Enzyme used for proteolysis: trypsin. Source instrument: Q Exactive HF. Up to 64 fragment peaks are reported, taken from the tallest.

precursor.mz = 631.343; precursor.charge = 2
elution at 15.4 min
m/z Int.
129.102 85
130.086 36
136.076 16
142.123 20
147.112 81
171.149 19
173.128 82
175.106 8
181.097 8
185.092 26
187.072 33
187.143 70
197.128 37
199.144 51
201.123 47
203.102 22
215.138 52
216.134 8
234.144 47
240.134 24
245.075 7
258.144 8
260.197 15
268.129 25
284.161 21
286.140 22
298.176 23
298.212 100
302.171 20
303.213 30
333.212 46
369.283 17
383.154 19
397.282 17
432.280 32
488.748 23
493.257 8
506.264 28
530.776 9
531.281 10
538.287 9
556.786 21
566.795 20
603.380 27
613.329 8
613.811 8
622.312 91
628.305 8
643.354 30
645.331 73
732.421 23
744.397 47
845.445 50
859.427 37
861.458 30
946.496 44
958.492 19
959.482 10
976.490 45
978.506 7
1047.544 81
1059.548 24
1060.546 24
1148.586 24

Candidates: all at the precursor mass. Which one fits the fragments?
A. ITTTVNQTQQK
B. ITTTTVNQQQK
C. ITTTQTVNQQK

Candidate B, ITTTTVNQQQK. Matched b and y ions: 6 for A, 9 for B and 6 for C.

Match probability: 0.99
Peak identities: y1 147.112, y4 531.281, y5 645.331, y6 744.397, y7 845.445, y8 946.496, y9 1047.544, y10 1148.586, b2 215.138, y1-H2O 129.102, y1-NH3 130.086, y2-NH3 258.144, y5-NH3 628.305, b2-H2O 197.128, b3-H2O 298.176, a2 187.143, int(TTV-H2O) 284.161, int(TTV) 302.171